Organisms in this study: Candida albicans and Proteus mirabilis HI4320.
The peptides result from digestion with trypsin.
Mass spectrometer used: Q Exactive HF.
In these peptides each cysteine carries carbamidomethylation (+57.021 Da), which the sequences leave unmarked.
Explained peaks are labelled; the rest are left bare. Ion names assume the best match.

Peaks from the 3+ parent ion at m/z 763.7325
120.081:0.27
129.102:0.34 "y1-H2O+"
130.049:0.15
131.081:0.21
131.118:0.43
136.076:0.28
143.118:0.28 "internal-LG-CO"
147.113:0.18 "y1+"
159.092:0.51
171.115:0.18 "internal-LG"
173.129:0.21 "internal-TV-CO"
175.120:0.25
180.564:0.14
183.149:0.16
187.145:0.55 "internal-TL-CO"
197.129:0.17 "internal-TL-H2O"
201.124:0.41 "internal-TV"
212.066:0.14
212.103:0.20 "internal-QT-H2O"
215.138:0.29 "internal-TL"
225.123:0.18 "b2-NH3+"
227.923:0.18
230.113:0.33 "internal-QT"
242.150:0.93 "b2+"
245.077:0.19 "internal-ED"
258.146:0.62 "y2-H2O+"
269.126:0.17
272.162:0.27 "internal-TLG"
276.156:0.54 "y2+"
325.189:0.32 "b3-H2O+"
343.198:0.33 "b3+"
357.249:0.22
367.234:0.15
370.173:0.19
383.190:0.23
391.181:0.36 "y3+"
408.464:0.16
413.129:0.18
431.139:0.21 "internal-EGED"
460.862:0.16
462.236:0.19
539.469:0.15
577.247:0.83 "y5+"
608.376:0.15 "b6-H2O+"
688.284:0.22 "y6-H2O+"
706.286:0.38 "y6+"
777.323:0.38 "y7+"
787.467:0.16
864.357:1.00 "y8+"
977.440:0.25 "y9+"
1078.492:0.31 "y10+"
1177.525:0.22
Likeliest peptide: LQTLGLTQGTVVTISAEGEDEK [almost certain]
Modified residues: none; Monoisotopic mass: 2288.1747 Da; Precursor error: +0.4 ppm; Matched intensity: 68%; Bonds covered: 11 of 21; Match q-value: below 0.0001; Protein match: Phosphocarrier protein HPr (hpr, B4EZR6); Location: 50-71; Protein's organism: Proteus mirabilis